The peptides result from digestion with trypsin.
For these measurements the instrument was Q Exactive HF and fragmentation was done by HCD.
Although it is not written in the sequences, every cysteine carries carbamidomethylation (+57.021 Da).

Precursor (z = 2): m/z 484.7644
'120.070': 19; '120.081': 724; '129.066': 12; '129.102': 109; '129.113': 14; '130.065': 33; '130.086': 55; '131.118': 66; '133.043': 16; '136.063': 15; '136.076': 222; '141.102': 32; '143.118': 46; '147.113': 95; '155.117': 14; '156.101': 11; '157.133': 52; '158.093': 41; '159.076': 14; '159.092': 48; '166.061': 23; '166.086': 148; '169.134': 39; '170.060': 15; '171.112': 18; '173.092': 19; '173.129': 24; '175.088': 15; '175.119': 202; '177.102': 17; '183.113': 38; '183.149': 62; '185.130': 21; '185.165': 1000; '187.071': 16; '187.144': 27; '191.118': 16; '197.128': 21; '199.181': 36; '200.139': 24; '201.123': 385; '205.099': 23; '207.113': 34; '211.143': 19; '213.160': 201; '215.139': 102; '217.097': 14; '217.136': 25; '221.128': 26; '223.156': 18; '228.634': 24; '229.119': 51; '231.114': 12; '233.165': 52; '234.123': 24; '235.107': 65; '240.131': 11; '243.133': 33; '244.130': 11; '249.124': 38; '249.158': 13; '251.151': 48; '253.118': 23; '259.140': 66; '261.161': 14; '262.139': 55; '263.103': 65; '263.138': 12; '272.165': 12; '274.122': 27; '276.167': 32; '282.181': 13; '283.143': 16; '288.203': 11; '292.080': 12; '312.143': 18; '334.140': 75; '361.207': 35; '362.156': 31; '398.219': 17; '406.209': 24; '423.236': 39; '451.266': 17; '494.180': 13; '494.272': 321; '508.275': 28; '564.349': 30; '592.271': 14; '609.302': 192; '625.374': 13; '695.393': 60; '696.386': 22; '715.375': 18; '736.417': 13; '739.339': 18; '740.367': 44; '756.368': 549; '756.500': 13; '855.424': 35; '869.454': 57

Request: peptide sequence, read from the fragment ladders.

Precursor neutral mass is 967.514 Da (m/z 484.7644, charge state 2+).

Reading the y ions from the C-terminus, with water plus a proton (19.018) as the start:
y1 175.119: +156.101 = R
y2 276.167: +101.048 = T
y3 423.236: +147.069 = F
y4 494.272: +71.036 = A
y5 609.302: +115.030 = D
y6 756.368: +147.066 = F
y7 869.454: +113.086 = L/I
Subtract the last y ion from the whole peptide (MH+): 99.07 = V

The matching sequence is VIFDAFTR, which has a calculated mass of 967.513 Da. The steps do not tell L from I, so the letters chosen there are not shown by the ladders.

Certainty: confident
Annotated peaks: 120.081 -> immonium F, 129.113 -> immonium R, 158.093 -> y1-NH3, 159.076 -> internal-DA-CO, 175.119 -> y1, 185.165 -> a2, 187.071 -> internal-DA, 213.160 -> b2, 221.128 -> internal-FT-CO, 231.114 -> internal-FT-H2O, 233.165 -> internal-IF-CO, 235.107 -> internal-FD-CO, 249.124 -> internal-FT, 259.140 -> y2-NH3, 261.161 -> internal-IF, 263.103 -> internal-FD, 276.167 -> y2, 334.140 -> internal-FDA, 406.209 -> y3-NH3, 423.236 -> y3, 494.272 -> y4, 592.271 -> y5-NH3, 609.302 -> y5, 739.339 -> y6-NH3, 756.368 -> y6, 869.454 -> y7